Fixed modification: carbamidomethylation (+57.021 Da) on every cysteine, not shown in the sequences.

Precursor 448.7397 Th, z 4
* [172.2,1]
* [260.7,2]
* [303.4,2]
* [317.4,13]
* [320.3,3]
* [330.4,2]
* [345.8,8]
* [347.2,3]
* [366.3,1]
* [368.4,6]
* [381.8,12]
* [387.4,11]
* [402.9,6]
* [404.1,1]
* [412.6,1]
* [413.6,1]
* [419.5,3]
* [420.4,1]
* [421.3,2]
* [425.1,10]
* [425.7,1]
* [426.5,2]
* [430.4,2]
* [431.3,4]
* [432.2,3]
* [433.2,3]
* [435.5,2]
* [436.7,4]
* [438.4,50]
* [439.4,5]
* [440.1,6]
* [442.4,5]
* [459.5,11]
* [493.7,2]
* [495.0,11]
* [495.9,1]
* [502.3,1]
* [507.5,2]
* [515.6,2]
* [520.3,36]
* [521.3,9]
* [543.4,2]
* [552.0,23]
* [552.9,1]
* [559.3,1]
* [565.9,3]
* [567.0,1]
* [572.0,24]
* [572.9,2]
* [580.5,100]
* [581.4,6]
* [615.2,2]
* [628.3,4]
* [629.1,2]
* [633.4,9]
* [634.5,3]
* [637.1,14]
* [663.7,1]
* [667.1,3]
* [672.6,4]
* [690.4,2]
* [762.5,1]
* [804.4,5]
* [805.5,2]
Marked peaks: y7(2+) (438.4), y8(2+) +I (495.0), y9(2+) +N (552.0), y10(2+) +G (580.5), y10(3+) (387.4), y11(2+) +L (637.1), y11(3+) (425.1), b2 +RY (320.3), b4 +EA (520.3), b4(2+) (260.7), b5 +L (633.4), b5(2+) (317.4), b6 +G (690.4), b6(2+) (345.8), b7 +N (804.4), b7(2+) (402.9), b8(2+) +I (459.5), b3-18 (431.3), a3 (421.3), b4 13C (521.3), b5 13C (634.5), b7 13C (805.5)
Top hit: RYEALGNIITDHVYK (confidence 99%)
Molecular formula: C81H126N22O24
Precursor mass error: -1.0 ppm
Order taken from the database: R1-Y2, E3-A4, I9-K15

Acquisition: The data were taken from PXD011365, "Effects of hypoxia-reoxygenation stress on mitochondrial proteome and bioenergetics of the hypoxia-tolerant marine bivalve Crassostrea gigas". Species: Magallana gigas. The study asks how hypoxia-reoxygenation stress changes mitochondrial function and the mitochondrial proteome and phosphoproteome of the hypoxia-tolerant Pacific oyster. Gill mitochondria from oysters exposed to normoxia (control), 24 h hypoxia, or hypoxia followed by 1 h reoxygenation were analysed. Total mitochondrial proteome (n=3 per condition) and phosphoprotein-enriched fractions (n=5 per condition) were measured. Experimental condition: material: gill mitochondria; extract: phosphoprotein-enriched mitochondrial proteins. The sample was digested using trypsin. The technique used to fragment the peptides was CID. The fragment scans are low resolution (about ±0.5 m/z).